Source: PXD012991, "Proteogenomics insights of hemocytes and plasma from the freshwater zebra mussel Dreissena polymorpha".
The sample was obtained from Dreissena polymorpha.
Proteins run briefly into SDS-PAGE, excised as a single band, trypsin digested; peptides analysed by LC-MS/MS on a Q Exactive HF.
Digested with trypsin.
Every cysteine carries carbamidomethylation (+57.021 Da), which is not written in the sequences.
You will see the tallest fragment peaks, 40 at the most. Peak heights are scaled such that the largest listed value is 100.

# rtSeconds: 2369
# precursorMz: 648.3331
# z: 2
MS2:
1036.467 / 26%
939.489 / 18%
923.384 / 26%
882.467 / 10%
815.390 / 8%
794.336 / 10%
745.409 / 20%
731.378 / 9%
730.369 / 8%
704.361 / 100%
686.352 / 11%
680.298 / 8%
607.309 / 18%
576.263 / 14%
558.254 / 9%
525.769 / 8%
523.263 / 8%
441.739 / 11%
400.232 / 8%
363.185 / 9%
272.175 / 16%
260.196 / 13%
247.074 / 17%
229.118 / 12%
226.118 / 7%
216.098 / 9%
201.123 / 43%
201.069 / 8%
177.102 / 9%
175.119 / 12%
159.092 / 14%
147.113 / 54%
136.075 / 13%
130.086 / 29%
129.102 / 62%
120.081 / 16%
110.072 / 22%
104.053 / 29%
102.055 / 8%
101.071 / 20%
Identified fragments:
- y1 +K, 147.113
- y2 +I, 260.196
- y7, 745.409
- y8 +H, 882.467
- y8++, 441.739
- y9 +G, 939.489
- b2 +DL, 229.118
- b8, 794.336
- b9 +E, 923.384
- b10 +L, 1036.467
- y1-H2O, 129.102
- y1-NH3, 130.086
- y10-NH3++, 525.769
- a2, 201.123
- Q immonium, 101.071
- E immonium, 102.055
- H immonium, 110.072
Putative peptide: DLQGHGADELIK 99%
Calculated mass: 1294.6517 Da
Precursor mass error: -0.1 ppm
Backbone bonds with an ion: 8 of 11
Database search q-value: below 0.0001
Protein: Arp2/3 complex 34 kDa subunit (DPMN_062582, A0A9D4C9Z3)
Organism: Dreissena polymorpha
Precursor neutral mass: 1294.652 Da
Order not shown by the fragments: D1-L2, G6-D8